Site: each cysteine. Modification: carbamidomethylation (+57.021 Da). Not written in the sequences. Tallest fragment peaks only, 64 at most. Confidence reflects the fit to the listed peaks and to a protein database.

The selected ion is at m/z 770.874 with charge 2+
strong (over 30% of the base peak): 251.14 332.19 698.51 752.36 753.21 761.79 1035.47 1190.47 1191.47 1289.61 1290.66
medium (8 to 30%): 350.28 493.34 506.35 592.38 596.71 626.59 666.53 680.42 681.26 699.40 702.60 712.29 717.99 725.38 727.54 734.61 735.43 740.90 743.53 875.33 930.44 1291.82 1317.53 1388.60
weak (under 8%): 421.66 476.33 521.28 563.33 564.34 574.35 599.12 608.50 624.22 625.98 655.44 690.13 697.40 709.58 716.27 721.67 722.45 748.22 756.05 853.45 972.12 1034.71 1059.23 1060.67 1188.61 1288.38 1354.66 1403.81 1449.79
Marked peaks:
- 251.14: b2
- 332.19: b3-H2O
- 350.28: b3
- 506.35: b5
- 596.71: y10++
- 702.60: y12++
- 712.29: y6
- 761.79: prec-H2O++
- 875.33: y7
- 930.44: b8
- 1035.47: y8
- 1188.61: b10
- 1191.47: y10
- 1289.61: a11
- 1290.66: y11
- 1291.82: y11 isotope
- 1317.53: b11
- 1388.60: b12
- 1403.81: y12
Rank 1: HLVGVCYTEEEAK[+6.0201] (prob. 99%)
Elemental formula: C60[13C]6H103N17O23S | Explained intensity: 47% | Bond coverage: 10 of 12 | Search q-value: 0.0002 | Protein's organism: Mus musculus | Residues whose order the peaks leave open: G4-V5

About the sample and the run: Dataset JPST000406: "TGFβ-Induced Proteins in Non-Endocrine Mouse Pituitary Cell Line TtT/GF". The sample was obtained from Mus musculus. Sample details: strain: TtT/GF; material: cultured cells; silac mix: vehicle (light) and SB431542 TGFβ receptor I inhibitor (heavy); fraction: fraction 5. The proteins underwent trypsin digestion. The instrument was LTQ Orbitrap. Fragments were measured at unit resolution, so match them within 0.5 m/z.